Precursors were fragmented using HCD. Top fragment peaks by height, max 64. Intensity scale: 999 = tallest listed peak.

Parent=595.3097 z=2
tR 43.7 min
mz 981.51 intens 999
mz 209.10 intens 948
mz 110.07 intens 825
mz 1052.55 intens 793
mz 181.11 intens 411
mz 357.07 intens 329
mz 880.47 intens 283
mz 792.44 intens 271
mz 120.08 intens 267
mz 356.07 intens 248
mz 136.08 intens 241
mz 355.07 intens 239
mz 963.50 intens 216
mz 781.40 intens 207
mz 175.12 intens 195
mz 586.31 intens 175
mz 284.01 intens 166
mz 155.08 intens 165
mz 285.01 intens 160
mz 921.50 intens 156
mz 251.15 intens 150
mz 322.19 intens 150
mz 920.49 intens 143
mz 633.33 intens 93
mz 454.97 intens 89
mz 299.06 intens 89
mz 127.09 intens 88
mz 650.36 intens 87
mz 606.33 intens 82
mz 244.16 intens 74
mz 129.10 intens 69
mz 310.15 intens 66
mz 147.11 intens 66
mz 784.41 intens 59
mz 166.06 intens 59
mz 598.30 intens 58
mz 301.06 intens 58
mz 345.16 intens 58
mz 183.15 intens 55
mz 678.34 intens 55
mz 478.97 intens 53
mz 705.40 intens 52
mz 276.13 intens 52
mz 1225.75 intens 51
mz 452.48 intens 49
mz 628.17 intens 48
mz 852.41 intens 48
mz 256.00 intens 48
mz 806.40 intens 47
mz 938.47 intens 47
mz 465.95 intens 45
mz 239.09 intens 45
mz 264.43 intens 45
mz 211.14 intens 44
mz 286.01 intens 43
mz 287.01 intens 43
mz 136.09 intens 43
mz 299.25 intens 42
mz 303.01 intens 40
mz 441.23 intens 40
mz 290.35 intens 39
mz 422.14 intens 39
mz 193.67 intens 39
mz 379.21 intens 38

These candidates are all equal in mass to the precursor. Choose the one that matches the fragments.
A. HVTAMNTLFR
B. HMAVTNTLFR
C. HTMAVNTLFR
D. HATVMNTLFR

Answer: D
The b and y ion matches total 5 for A, 5 for B, 4 for C and 9 for D.

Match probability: 99%
Peak labels: 175.12 (y1); 322.19 (y2); 650.36 (y5); 781.40 (y6); 880.47 (y7); 981.51 (y8); 1052.55 (y9); 209.10 (b2); 310.15 (b3); 633.33 (y5-NH3); 963.50 (y8-H2O); 181.11 (a2); 586.31 (precursor-H2O^2+); 345.16 (internal VMN); 110.07 (immonium H); 120.08 (immonium F)